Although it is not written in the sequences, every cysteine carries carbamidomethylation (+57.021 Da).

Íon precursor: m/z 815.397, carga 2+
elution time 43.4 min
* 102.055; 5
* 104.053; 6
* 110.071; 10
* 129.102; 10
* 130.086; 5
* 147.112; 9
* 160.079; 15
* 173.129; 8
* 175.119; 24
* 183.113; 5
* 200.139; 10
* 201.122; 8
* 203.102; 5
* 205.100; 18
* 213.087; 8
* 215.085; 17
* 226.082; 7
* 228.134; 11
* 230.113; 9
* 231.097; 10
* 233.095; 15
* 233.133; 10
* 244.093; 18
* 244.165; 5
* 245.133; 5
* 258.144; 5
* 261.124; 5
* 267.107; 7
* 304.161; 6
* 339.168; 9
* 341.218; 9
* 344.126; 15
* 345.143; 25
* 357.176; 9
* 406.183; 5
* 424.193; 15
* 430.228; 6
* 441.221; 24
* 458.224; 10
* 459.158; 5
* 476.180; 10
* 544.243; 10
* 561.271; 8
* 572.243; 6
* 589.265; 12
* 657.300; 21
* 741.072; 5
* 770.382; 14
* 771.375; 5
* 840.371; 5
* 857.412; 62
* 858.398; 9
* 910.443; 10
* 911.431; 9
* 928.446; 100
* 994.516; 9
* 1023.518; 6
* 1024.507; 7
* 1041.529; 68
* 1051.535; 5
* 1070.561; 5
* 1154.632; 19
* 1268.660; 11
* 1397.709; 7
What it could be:
  MTENLLASLSEHER	near certain, 99%
Chemical formula: C67H112N20O25S; Monoisotopic mass: 1628.7828 Da; Share of listed intensity explained: 83%; Bond coverage: 11 of 13; Neutral mass: 1628.779 Da; Stretches of unproven order: M1-T2, S10-E11
Marked peaks: 102.055 -> Imm-E | 104.053 -> Imm-M | 110.071 -> Imm-H | 173.129 -> int(SL-CO) | 175.119 -> y1 | 183.113 -> int(SL-H2O) | 200.139 -> int(NL-CO) | 201.122 -> int(SL) | 203.102 -> int(TE-CO) | 205.100 -> a2 | 213.087 -> int(TE-H2O) | 215.085 -> b2-H2O | 226.082 -> int(EN-H2O) | 228.134 -> int(NL) | 231.097 -> int(TE) | 233.095 -> b2 | 244.093 -> int(EN) | 267.107 -> int(EH) | 304.161 -> y2 | 339.168 -> int(ENL-H2O) | 341.218 -> int(NLL) | 344.126 -> b3-H2O | 345.143 -> int(TEN) | 357.176 -> int(ENL) | 424.193 -> y3-NH3 | 441.221 -> y3 | 458.224 -> int(TENL) | 459.158 -> b4-NH3 | 476.180 -> b4 | 561.271 -> a5 | 572.243 -> b5-NH3 | 589.265 -> b5 | 657.300 -> y5 | 770.382 -> y6 | 840.371 -> y7-NH3 | 857.412 -> y7 | 910.443 -> y8-H2O | 911.431 -> y8-NH3 | 928.446 -> y8 | 1023.518 -> y9-H2O | 1024.507 -> y9-NH3 | 1041.529 -> y9 | 1154.632 -> y10 | 1268.660 -> y11 | 1397.709 -> y12

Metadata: MS/MS fragmentation: HCD. The sample consists of synthetic peptides.